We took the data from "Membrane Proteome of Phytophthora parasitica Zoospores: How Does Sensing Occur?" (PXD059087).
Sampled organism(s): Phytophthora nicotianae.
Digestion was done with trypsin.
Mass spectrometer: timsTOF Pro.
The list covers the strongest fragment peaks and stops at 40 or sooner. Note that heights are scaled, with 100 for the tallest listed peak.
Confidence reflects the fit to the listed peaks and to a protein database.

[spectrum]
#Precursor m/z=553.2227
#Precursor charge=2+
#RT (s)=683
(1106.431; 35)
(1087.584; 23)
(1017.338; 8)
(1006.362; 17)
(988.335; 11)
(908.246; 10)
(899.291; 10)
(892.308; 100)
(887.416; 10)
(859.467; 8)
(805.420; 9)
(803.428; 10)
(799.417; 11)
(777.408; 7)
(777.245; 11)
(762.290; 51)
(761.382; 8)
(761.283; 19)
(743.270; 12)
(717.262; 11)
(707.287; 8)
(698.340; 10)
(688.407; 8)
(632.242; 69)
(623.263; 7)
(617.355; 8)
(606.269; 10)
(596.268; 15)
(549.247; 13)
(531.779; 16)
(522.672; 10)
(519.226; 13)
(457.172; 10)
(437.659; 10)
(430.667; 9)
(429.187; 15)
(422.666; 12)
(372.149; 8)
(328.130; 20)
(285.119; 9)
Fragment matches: 285.119 -> y2, 372.149 -> y3, 632.242 -> y5, 761.283 -> y6, 892.308 -> y7, 1006.362 -> y8, 743.270 -> y6-H2O, 437.659 -> y7-H2O²⁺, 988.335 -> y8-H2O, 328.130 -> b3-NH3, 457.172 -> b4-NH3, 717.262 -> b6-NH3
Peptide: VNMEMESHE 99%
Chemical formula: C43H68N12O18S2 | Monoisotopic mass: 1104.4216 Da | Error: +8.4 ppm | Matched intensity: 45% | Backbone bonds with an ion: 6 of 8 | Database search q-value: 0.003 | Measured neutral mass: 1104.431 Da